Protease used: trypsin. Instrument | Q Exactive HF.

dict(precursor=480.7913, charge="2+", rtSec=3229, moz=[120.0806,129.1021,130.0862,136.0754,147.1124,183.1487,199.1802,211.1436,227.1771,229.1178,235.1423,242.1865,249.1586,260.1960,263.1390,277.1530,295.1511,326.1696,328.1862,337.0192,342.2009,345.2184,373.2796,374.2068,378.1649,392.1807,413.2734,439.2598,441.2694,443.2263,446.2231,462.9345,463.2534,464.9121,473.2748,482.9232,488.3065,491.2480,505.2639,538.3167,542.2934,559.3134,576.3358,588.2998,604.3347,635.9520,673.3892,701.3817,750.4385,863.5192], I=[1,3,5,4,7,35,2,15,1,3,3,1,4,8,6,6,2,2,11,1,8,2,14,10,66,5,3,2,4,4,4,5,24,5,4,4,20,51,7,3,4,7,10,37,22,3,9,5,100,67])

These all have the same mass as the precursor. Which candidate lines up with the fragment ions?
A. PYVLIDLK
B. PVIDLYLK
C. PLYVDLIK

Candidate C, PLYVDLIK.

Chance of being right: 0.99
Fragment assignments: y1-H2O at 129.1021, y1-NH3 at 130.0862, imm. Y at 136.0754, y1 at 147.1124, a2 at 183.1487, LI-CO internal at 199.1802, b2 at 211.1436, LI internal at 227.1771, DL internal at 229.1178, YV-CO internal at 235.1423, y2-H2O at 242.1865, LY-CO internal at 249.1586, y2 at 260.1960, YV internal at 263.1390, LY internal at 277.1530, VDL internal at 328.1862, DLI internal at 342.2009, y3 at 373.2796, b3 at 374.2068, YVD internal at 378.1649, VDLI internal at 441.2694, b4 at 473.2748, y4 at 488.3065, LYVD internal at 491.2480, b5 at 588.2998, a6 at 673.3892, b6 at 701.3817, y6 at 750.4385, y7 at 863.5192